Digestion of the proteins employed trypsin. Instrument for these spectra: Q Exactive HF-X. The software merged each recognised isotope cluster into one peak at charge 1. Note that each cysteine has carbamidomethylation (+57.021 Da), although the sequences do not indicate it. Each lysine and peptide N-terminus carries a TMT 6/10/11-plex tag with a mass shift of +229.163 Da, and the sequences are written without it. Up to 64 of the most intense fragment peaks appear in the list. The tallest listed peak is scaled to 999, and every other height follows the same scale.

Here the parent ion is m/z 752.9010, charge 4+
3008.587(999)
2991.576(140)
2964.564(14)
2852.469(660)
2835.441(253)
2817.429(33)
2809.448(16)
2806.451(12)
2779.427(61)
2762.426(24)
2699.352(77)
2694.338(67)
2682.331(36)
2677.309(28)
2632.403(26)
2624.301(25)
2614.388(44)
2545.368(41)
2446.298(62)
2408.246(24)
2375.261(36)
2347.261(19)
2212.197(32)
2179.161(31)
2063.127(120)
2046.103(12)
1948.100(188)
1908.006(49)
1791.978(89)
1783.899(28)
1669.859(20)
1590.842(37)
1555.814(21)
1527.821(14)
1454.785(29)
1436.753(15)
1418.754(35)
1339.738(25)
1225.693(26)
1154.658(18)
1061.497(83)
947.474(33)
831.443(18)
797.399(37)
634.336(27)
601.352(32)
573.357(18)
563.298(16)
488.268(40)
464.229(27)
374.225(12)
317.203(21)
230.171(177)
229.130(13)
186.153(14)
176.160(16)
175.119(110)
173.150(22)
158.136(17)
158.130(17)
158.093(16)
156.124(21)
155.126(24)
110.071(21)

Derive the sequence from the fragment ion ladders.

The neutral mass calculated from the precursor m/z 752.9010 and charge 4+ is 3007.575 Da.

y ladder, starting at 19.018 for water plus a proton, read from the C-terminus:
y1 175.119: +156.101 = R
y? 464.229: +289.110 = residues not identified by this step
y? 563.298: +99.069 = V
y? 634.336: +71.038 = A
y? 797.399: +163.063 = Y
y? 1154.658: +357.259 = K(+229.16)
y? 1225.693: +71.035 = A
y? 1339.738: +114.045 = N
y? 1590.842: +251.104 = a gap that fits H + N (order open)
y? 1948.100: +357.258 = K(+229.16)
y? 2063.127: +115.027 = D
y? 2408.246: +345.119 = residues not identified by this step
Remainder from the last y ion to MH+: 600.34 = residues not identified by this step

Series: b; read from: N-terminus; start: a proton (1.007):
b1 317.203: +316.196 = S with the terminal +229.16
b2 374.225: +57.022 = G
b3 488.268: +114.043 = N
b4 601.352: +113.084 = L/I
b6 831.443: +230.091 = a gap that fits E + T, or M + V (order open)
b8 1061.497: +230.054 = tentatively D + D
b9 1418.754: +357.257 = K(+229.16)
b10 1555.814: +137.060 = H
b11 1669.859: +114.045 = N
b12 1783.899: +114.040 = N
b14 2212.197: +428.298 = a gap that fits A + K(+229.16) (order open)
b15 2375.261: +163.064 = Y
b16 2446.298: +71.037 = A
b17 2545.368: +99.070 = V
b18 2632.403: +87.035 = S
Beyond the last b ion, up to the whole peptide (MH+, less water): 358.17 = residues not identified by this step

b 831.443 plus y 2063.127 differs from the neutral mass plus two protons by 115.02 = D
b 2632.403 plus y 175.119 differs from the neutral mass plus two protons by 202.07 = a gap that fits A + M, or D + S (order open)

That gives SGNL(230.091 Da)DDKHNNAKYAVS(202.07 Da)R; these steps do not settle the rest. Leu and Ile weigh the same, so both are written L.

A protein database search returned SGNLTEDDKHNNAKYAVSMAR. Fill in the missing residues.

TE accounts for the 230.091 gap (calc. 230.090).
MA accounts for the 202.07 gap (calc. 202.078).
Total: 3007.575 Da calculated, 3007.575 Da from the precursor.

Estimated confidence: high
Peak identities: 3008.587 (prec), 1948.100 (y13), 230.171 (intact tag), 2063.127 (y14), 175.119 (y1), 1061.497 (b8), 2446.298 (b16), 2614.388 (b18-18), 2545.368 (b17), 488.268 (b3), 1590.842 (y12), 797.399 (y7), 2375.261 (b15), 1418.754 (b9), 2817.429 (b20-17), 601.352 (b4), 2212.197 (b14), 1783.899 (b12), 634.336 (y6), 464.229 (y4), 1225.693 (y9), 2632.403 (b18), 1339.738 (y10), 2408.246 (y17), 317.203 (b1), 1555.814 (b10), 110.071 (H immonium), 1669.859 (b11), 2347.261 (a15), 573.357 (a4), 1154.658 (y8), 831.443 (b6), 158.093 (y1-17), 563.298 (y5), 1436.753 (y11-17), 1527.821 (a10), 229.130 (y2-17), 374.225 (b2), 2046.103 (y14-17)